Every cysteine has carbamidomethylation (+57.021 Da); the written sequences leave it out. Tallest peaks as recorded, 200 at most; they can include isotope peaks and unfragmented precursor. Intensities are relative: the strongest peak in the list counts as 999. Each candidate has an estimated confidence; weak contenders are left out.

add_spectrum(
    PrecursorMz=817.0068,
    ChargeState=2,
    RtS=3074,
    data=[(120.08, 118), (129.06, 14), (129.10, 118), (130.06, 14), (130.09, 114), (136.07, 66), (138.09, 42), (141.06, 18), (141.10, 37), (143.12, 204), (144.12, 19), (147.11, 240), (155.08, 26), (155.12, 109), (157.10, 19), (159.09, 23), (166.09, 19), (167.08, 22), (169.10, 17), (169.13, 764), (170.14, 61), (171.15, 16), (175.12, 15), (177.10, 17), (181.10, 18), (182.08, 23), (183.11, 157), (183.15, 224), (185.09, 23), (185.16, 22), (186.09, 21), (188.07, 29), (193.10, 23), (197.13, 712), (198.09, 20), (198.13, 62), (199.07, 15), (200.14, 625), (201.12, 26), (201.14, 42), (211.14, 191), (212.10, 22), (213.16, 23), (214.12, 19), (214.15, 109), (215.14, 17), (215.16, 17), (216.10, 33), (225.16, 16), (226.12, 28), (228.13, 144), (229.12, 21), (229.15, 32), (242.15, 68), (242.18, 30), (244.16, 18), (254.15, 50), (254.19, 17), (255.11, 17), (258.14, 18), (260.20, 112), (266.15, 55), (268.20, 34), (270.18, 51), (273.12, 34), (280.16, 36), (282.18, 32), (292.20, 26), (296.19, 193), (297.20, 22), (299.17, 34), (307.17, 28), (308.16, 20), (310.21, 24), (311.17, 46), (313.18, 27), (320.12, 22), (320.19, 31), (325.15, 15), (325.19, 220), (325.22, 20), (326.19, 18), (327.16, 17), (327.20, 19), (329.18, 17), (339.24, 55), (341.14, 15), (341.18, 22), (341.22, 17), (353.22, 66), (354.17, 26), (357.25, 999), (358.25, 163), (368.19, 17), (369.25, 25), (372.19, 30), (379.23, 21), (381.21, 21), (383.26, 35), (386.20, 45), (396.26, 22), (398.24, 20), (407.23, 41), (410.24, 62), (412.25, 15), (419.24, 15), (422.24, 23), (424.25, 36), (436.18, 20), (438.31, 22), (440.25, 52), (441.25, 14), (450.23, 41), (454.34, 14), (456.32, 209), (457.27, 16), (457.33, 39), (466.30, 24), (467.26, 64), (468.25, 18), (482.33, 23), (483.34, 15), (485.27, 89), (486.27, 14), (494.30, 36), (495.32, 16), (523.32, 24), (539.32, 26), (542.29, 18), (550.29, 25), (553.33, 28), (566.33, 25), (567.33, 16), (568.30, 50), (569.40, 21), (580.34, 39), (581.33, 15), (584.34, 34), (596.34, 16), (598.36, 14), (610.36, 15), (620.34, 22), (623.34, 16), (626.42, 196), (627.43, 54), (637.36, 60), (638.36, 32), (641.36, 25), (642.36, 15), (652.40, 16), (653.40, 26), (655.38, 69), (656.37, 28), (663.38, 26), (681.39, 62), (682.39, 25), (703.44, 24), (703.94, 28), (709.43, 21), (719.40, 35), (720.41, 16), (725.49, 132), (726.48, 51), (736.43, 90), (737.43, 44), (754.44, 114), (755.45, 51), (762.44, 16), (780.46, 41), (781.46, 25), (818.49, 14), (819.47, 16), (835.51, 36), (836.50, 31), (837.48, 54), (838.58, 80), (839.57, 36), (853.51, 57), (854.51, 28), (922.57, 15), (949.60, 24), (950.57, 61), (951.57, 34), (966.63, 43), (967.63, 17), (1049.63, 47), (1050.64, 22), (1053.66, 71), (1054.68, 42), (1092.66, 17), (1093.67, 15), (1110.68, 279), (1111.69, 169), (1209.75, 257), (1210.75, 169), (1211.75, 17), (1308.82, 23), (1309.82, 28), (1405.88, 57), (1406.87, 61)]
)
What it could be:
#1 NLPVVGSQLVGLVPLK | 0.99
Mods: none | Chemical formula: C76H133N19O20 | Monoisotopic mass: 1631.9974 Da | Mass error: +1.0 ppm | Intensity explained: 66% | Bond coverage: 13 of 15 | Cleavage: one end was not made by the enzyme | Residues whose order the peaks leave open: N1-L2, Q8-L9
Fragment matches: 129.10 is y1-H2O, 130.09 is y1-NH3, 147.11 is y1, 157.10 is int. VG, 169.13 is int. PV-CO, 170.14 is int. PV-CO isotope, 183.15 is int. LP-CO, 185.16 is int. LV-CO, 197.13 is int. PV, 198.09 is int. SQ-H2O, 198.13 is int. PV isotope, 200.14 is a2, 201.14 is a2 isotope, 211.14 is int. LP, 213.16 is int. LV, 214.15 is int. QL-CO, 215.16 is int. QL-CO isotope, 216.10 is int. SQ, 228.13 is b2, 242.15 is int. QL, 242.18 is y2-H2O, 255.11 is int. GSQ-H2O, 260.20 is y2, 270.18 is int. LVG, 273.12 is int. GSQ, 296.19 is int. PVV, 297.20 is int. PVV isotope, 307.17 is b3-H2O, 308.16 is b3-NH3, 310.21 is int. LPV, 311.17 is int. SQL-H2O, 325.19 is b3, 326.19 is b3 isotope, 329.18 is int. SQL, 339.24 is y3-H2O, 341.22 is int. QLV, 353.22 is int. PVVG, 357.25 is y3, 358.25 is y3 isotope, 369.25 is int. VGLV, 372.19 is int. VGSQ, 383.26 is int. LVGL, 386.20 is int. GSQL, 396.26 is a4, 398.24 is int. QLVG, 407.23 is b4-NH3, 424.25 is b4, 438.31 is y4-H2O, 440.25 is int. PVVGS, 441.25 is int. PVVGS isotope, 456.32 is y4, 523.32 is b5, 568.30 is int. PVVGSQ, 569.40 is y5, 580.34 is b6, 626.42 is y6, 703.44 is y14^2, 703.94 is y14^2 isotope, 725.49 is y7, 949.60 is y9-NH3, 966.63 is y9, 967.63 is y9 isotope, 1053.66 is y10, 1092.66 is y11-H2O, 1093.67 is y11-H2O isotope, 1110.68 is y11, 1111.69 is y11 isotope, 1209.75 is y12, 1210.75 is y12 isotope, 1211.75 is y12 2nd isotope, 1308.82 is y13, 1309.82 is y13 isotope, 1405.88 is y14, 1406.87 is y14 isotope

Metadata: The peptides come from proteins digested with trypsin. The spectra were recorded with HCD fragmentation.